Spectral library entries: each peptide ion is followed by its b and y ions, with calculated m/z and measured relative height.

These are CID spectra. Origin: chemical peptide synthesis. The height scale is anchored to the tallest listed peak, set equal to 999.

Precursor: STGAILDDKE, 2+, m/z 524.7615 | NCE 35
148.060 12 y_1
189.087 132 b_2
246.108 46 b_3
276.155 62 y_2
310.150 1 y_5++
317.146 244 b_4
366.692 14 y_6++
391.182 147 y_3
402.211 98 y_7++
430.230 470 b_5
451.235 33 b_9++
481.245 36 y_9++
506.209 569 y_4
543.314 149 b_6
619.293 999 y_5
658.341 103 b_7
732.377 496 y_6
773.368 97 b_8
803.415 72 y_7
860.436 666 y_8
901.463 321 b_9
961.484 4 y_9

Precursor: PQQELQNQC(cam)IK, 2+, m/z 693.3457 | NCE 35
226.119 287 b_2
260.197 42 y_2
354.177 260 b_3
395.697 5 y_6++
420.228 242 y_3
452.239 10 y_7++
483.220 319 b_4
548.286 153 y_4
596.304 263 b_5
644.819 186 y_10++
662.329 670 y_5
724.362 294 b_6
790.388 586 y_6
838.405 114 b_7
903.472 604 y_7
966.464 122 b_8
1032.514 510 y_8
1126.495 78 b_9
1160.573 999 y_9
1239.579 187 b_10
1288.631 13 y_10

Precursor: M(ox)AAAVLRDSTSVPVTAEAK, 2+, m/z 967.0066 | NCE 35
290.117 2 b_3
347.193 20 y_3
361.154 8 b_4
418.230 46 y_4
451.253 1 y_9++
460.222 9 b_5
466.237 5 b_9++
519.277 115 y_5
560.277 8 b_11++
573.307 8 b_6
609.811 7 b_12++
618.346 16 y_6
658.337 16 b_13++
680.857 10 y_13++
707.872 11 b_14++
715.398 817 y_7
729.408 27 b_7
737.399 16 y_14++
758.395 4 b_15++
786.933 23 y_15++
793.914 20 b_16++
814.467 74 y_8
822.452 10 y_16++
844.435 121 b_8
857.970 68 y_17++
858.435 68 b_17++
893.489 37 y_18++
893.954 37 b_18++
901.499 63 y_9
931.467 45 b_9
1002.547 29 y_10
1032.514 43 b_10
1089.579 128 y_11
1119.546 67 b_11
1204.606 42 y_12
1218.615 999 b_12
1315.667 13 b_13
1360.707 25 y_13
1414.736 139 b_14
1473.791 20 y_14
1515.784 53 b_15
1572.859 13 y_15
1586.821 54 b_16
1643.896 11 y_16
1714.933 2 y_17
1715.863 128 b_17
1786.900 36 b_18

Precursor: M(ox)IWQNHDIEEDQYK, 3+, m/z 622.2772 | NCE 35
261.127 46 b_2
277.134 2 y_4++
310.176 23 y_2
406.177 7 y_6++
413.687 7 b_6++
438.235 24 y_3
447.206 47 b_3
462.719 15 y_7++
471.200 75 b_7++
520.233 8 y_8++
527.742 39 b_8++
553.262 27 y_4
575.265 14 b_4
588.762 38 y_9++
592.264 46 b_9++
645.784 77 y_10++
656.785 12 b_10++
682.304 70 y_5
689.308 9 b_5
709.813 97 y_11++
714.298 17 b_11++
778.328 15 b_12++
802.852 999 y_12++
811.347 90 y_6
826.366 4 b_6
859.394 62 y_13++
859.859 62 b_13++
924.431 38 y_7
941.393 9 b_7
1039.458 20 y_8
1054.477 7 b_8
1176.517 4 y_9
1183.520 3 b_9
1290.560 2 y_10
1312.563 1 b_10

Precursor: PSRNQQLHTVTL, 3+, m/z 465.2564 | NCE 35
132.102 10 y_1
171.100 2 b_3++
185.092 10 b_2
228.122 2 b_4++
233.150 284 y_2
285.666 1 y_5++
292.151 7 b_5++
332.218 7 y_3
341.193 4 b_3
342.208 6 y_6++
356.180 15 b_6++
412.722 47 b_7++
433.266 12 y_4
470.267 1 y_8++
481.252 97 b_8++
527.288 3 y_9++
531.776 190 b_9++
570.325 5 y_5
581.310 997 b_10++
583.295 10 b_5
605.339 7 y_10++
631.834 999 b_11++
648.855 23 y_11++
683.409 7 y_6
711.353 6 b_6
811.467 1 y_7
824.437 9 b_7
939.526 1 y_8
961.496 2 b_8
1053.569 1 y_9
1062.544 1 b_9
1161.612 1 b_10

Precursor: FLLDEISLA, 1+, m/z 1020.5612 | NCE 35
374.244 15 b_3
403.255 3 y_4
489.271 63 b_4
532.298 19 y_5
618.313 182 b_5
647.325 35 y_6
731.397 501 b_6
760.409 26 y_7
818.429 561 b_7
873.493 11 y_8
931.513 999 b_8

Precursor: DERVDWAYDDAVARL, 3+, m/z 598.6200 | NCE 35
180.124 1 y_3++
201.093 13 b_3++
245.077 16 b_2
250.627 1 b_4++
265.176 3 y_5++
288.203 71 y_2
322.690 4 y_6++
359.240 281 y_3
380.203 20 y_7++
401.178 35 b_3
401.180 35 b_6++
436.698 117 b_7++
458.309 250 y_4
461.735 119 y_8++
500.246 19 b_4
518.230 304 b_8++
529.346 104 y_5
575.744 256 b_9++
590.293 57 y_10++
615.273 28 b_5
633.257 166 b_10++
644.373 92 y_6
668.776 440 b_11++
718.310 372 b_12++
753.828 129 b_13++
759.400 150 y_7
801.353 41 b_6
831.879 999 b_14++
839.913 6 y_14++
872.390 143 b_7
922.463 55 y_8
993.500 6 y_9
1035.453 22 b_8
1150.480 9 b_9
1265.507 1 b_10
1336.544 10 b_11

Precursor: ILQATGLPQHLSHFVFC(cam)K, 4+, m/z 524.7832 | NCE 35
154.075 4 y_2++
227.175 680 b_2
277.144 9 y_4++
307.143 6 y_2
355.234 317 b_3
392.199 7 y_9+++
419.207 50 y_6++
426.271 163 b_4
434.885 6 y_10+++
454.212 84 y_3
462.723 46 y_7++
466.261 49 b_13+++
467.236 999 y_11+++
504.931 119 y_12+++
548.307 20 b_15+++
553.280 71 y_4
557.621 849 y_14+++
584.340 63 b_6
586.843 23 b_11++
587.795 89 y_9++
597.330 16 b_16+++
661.680 758 y_17+++
697.424 56 b_7
698.888 44 b_13++
700.349 960 y_5
700.351 960 y_11++
756.893 38 y_12++
772.423 7 b_14++
785.403 142 y_13++
794.477 7 b_8
835.927 224 y_14++
837.408 79 y_6
871.446 123 y_15++
922.536 2 b_9
924.440 8 y_7
935.475 2 y_16++
1037.524 2 y_8
1172.679 1 b_11
1174.583 1 y_9

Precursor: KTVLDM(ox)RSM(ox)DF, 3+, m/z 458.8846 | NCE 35
165.113 2 b_3++
166.086 83 y_1
230.150 2 b_2
279.168 4 b_5++
281.113 53 y_2
329.218 10 b_3
336.145 8 y_5++
409.662 35 y_6++
428.149 35 y_3
430.737 89 b_7++
442.302 47 b_4
467.176 11 y_7++
474.253 15 b_8++
515.181 27 y_4
523.718 8 y_8++
547.770 140 b_9++
557.329 97 b_5
573.252 27 y_9++
605.284 999 b_10++
623.776 28 y_10++
671.282 12 y_5
704.365 2 b_6
818.317 1 y_6
860.466 1 b_7
933.344 1 y_7
1046.428 1 y_8

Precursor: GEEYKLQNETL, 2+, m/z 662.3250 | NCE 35
187.071 13 b_2
233.150 190 y_2
316.114 77 b_3
362.192 40 y_3
423.240 5 y_7++
476.235 277 y_4
479.177 196 b_4
481.733 12 b_8++
504.772 2 y_8++
546.254 90 b_9++
569.293 166 y_9++
596.778 999 b_10++
604.294 135 y_5
607.272 175 b_5
633.814 17 y_10++
717.378 255 y_6
720.356 197 b_6
845.473 201 y_7
848.415 837 b_7
962.458 153 b_8
1008.536 142 y_8
1091.500 436 b_9
1137.579 58 y_9
1192.548 41 b_10

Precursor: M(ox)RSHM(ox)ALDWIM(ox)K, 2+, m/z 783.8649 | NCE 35
294.148 183 y_2
304.144 36 b_2
391.176 72 b_3
407.232 110 y_3
411.215 46 y_6++
430.199 19 b_7++
487.713 80 b_8++
520.251 37 y_8++
528.235 102 b_4
580.752 215 b_9++
588.781 63 y_9++
593.312 999 y_4
632.297 58 y_10++
637.294 412 b_10++
675.270 97 b_5
708.339 234 y_5
710.812 485 b_11++
746.307 145 b_6
821.423 34 y_6
859.391 160 b_7
892.460 82 y_7
974.418 944 b_8
1039.495 50 y_8
1160.498 131 b_9
1176.554 44 y_9
1263.586 48 y_10
1273.582 265 b_10
1419.687 36 y_11
1420.617 76 b_11

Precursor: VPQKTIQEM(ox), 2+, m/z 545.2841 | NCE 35
166.053 50 y_1
197.128 19 b_2
227.145 5 b_4++
295.096 53 y_2
325.187 12 b_3
334.211 3 b_6++
383.194 2 y_6++
398.240 5 b_7++
423.154 71 y_3
447.223 23 y_7++
453.282 95 b_4
462.761 73 b_8++
495.750 999 y_8++
536.238 330 y_4
554.330 10 b_5
637.286 38 y_5
667.414 93 b_6
765.381 58 y_6
795.472 129 b_7
893.440 71 y_7
924.515 111 b_8
990.492 12 y_8

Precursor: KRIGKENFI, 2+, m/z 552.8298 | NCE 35
279.170 61 y_2
285.203 64 b_2
292.206 12 b_5++
354.190 3 y_6++
356.727 14 b_6++
393.213 15 y_3
398.287 23 b_3
410.732 10 y_7++
413.748 115 b_7++
455.309 46 b_4
487.283 999 b_8++
488.782 105 y_8++
522.256 90 y_4
583.404 162 b_5
650.351 10 y_5
707.372 19 y_6
712.446 135 b_6
820.456 84 y_7
826.489 90 b_7
973.558 16 b_8
976.557 20 y_8